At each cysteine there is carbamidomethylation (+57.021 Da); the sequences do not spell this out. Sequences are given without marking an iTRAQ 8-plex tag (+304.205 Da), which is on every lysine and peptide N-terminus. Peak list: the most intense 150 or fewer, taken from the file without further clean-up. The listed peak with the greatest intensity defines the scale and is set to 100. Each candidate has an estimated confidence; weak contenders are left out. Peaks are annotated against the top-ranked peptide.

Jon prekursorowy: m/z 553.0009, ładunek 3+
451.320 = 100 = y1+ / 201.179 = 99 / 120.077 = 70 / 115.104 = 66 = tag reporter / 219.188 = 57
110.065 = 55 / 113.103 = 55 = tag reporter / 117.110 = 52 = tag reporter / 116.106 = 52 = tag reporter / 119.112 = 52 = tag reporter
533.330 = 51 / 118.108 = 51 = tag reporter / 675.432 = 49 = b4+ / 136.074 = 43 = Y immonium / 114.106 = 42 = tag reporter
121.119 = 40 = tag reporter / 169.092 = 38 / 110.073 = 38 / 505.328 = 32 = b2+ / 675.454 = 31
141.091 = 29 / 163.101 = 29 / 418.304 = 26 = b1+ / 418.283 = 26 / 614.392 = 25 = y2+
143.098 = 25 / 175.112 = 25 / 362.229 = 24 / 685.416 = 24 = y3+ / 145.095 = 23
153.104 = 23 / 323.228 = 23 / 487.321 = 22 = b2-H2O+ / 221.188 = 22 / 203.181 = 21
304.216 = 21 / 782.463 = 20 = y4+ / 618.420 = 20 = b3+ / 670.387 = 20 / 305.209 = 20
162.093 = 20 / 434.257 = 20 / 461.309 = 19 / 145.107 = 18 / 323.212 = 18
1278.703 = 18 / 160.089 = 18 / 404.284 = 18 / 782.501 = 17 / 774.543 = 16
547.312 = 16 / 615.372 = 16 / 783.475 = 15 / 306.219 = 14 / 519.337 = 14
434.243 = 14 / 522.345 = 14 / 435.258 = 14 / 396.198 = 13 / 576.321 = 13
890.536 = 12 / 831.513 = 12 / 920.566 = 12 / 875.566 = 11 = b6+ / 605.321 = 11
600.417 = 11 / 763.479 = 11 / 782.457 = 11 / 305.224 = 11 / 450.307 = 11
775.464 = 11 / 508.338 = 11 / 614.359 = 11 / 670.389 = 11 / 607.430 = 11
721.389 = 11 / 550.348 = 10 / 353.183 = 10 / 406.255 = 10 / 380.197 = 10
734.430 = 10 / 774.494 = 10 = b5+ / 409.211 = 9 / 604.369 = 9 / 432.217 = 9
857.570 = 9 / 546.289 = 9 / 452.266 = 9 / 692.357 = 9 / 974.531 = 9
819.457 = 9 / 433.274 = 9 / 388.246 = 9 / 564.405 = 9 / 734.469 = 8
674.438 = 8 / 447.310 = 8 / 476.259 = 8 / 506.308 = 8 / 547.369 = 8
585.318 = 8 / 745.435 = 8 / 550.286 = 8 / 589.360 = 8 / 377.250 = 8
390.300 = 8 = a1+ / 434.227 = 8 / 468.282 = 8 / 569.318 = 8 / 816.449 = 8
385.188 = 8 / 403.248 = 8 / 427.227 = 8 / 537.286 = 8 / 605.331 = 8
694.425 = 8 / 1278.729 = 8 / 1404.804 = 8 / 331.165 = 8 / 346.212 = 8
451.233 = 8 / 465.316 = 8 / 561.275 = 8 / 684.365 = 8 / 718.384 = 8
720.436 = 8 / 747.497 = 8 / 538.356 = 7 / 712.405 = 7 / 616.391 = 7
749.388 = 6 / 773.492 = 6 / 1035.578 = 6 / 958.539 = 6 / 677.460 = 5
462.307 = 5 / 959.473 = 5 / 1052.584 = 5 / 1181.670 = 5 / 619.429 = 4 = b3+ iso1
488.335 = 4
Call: LSLGVTPAYK (0.90)
Modified residues: only the fixed ones
Molecular formula: C63[13C]14H129N17[15N]2O20
Calculated mass: 1656.0072 Da
Matched intensity: 32%
Cleavages seen: 9 of 9

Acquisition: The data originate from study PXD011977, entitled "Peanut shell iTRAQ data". Sampled organism(s): Arachis hypogaea. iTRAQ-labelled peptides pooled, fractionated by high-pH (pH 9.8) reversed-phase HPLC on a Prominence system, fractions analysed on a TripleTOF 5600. The sample: run type: fraction series; material: shell; extract: high-pH reversed-phase peptide fraction; itraq channels: mixed treatment conditions. Proteins were proteolysed with trypsin. Note that the instrument was TripleTOF 5600.